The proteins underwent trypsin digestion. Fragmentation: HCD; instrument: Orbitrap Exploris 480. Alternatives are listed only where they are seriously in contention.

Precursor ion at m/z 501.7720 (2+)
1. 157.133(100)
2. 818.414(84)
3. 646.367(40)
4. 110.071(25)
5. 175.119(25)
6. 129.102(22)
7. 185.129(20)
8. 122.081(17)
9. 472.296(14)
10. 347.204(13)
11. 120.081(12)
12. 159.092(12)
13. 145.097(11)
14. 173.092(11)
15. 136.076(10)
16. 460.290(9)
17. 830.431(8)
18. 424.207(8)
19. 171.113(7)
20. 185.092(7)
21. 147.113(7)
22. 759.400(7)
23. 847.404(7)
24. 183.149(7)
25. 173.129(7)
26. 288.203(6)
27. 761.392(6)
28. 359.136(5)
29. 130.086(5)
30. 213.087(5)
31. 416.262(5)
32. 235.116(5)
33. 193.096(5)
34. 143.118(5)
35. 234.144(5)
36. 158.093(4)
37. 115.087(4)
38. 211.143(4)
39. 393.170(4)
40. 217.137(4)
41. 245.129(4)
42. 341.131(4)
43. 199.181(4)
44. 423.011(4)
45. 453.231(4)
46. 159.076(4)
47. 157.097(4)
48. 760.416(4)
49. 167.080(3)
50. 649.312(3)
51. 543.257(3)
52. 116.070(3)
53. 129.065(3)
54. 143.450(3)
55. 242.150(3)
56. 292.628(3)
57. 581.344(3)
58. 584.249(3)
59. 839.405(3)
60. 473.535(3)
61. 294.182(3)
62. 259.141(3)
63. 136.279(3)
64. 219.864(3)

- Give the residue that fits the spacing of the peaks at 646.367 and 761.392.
  Spacing 115.025 -> aspartate (D), residue mass 115.027.

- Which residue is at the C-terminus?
  R, that is, arginine.

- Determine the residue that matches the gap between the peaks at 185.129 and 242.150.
  The residue mass of glycine (G) is 57.021, which matches the gap of 57.021.

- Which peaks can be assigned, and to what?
  y1 +R (175.119) | y3 +AT (347.204) | y4 +I (460.290) | y5 +W (646.367) | y6 +D (761.392) | y7 +G (818.414) | b2 +AI (185.129) | b3 +G (242.150) | b5 +DW (543.257) | y1-NH3 (158.093) | y2-NH3 (259.141) | a2 (157.133) | internal-IG-CO (143.118) | internal-AT-CO (145.097) | internal-IG (171.113) | internal-AT (173.092) | internal-GDW (359.136) | Imm-W (159.092)

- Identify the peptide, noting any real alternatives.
  AIGDWIATR
How sure: high, 99%

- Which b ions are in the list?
  b2, b3 and b5.

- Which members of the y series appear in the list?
  y1, y3, y4, y5, y6 and y7.

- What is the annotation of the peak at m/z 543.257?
  m/z 543.257 is labelled b5, which refers to the first 5 residues (AIGDW), charge 1+.